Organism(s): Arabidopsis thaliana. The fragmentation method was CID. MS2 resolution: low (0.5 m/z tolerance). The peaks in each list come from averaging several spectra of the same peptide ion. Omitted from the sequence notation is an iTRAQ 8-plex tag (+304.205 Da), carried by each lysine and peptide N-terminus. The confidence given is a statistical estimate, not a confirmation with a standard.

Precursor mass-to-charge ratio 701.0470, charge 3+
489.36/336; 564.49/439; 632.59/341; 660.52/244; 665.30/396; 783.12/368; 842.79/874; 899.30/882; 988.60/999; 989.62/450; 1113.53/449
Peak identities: y(9) (1113.53), b(3) +ITI (632.59), b(7) (988.60), b(14)^2+ (899.30), y(15)^2+ or b(13)^2+ (842.79), b(7) 13C (989.62)
Match: ITIGVEAHMLEDALER
Confidence in the match: 90%
Could also be: nothing close
Mods: only the fixed ones; Molecular formula: C84[13C]7H153N24[15N]O29S; Calculated mass: 2100.1192 Da; Share of listed intensity explained: 69%; Protein match: S-alkyl-thiohydroximate lyase SUR1 (SUR1, Q9SIV0); Position in protein: 416-431; Order not shown by the fragments: I1-I3, G4-A7, H8-L14, E15-R16